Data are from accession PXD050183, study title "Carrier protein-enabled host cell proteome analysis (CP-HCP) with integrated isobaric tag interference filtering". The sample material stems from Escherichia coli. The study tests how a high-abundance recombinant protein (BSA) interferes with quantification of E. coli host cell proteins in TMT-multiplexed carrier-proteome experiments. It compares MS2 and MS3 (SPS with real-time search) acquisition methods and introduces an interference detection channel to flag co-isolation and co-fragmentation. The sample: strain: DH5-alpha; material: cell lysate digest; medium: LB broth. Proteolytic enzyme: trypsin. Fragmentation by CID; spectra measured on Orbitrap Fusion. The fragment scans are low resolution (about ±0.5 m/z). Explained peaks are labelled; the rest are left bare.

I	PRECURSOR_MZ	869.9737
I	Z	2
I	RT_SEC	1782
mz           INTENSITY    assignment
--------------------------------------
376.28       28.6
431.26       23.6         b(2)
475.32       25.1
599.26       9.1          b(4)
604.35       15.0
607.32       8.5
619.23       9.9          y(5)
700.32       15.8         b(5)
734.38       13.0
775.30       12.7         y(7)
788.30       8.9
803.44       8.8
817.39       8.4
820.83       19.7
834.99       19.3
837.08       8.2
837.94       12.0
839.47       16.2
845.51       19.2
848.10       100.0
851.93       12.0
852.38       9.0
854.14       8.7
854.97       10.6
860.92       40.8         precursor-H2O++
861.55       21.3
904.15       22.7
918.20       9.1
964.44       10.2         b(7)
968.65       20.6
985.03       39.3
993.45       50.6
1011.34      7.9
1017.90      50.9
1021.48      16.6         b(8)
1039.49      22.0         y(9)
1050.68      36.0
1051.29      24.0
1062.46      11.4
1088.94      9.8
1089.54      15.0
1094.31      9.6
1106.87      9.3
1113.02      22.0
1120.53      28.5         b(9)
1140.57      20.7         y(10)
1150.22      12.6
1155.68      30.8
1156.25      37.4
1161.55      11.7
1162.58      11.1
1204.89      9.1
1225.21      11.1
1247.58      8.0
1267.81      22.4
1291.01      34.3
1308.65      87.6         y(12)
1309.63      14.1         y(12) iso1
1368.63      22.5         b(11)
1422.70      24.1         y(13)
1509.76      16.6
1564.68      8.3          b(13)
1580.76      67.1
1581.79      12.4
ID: (+229.16)-SNPATYTGVFTPVR (0.99)
Formula: C76[13C]4H124N19[15N]O23
Monoisotopic mass: 1737.9253 Da
Error: +4.4 ppm
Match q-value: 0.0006
Protein match: UvrABC system protein A (uvrA, Q8X5U9)
Residues: 699-712
Precursor neutral mass: 1737.933 Da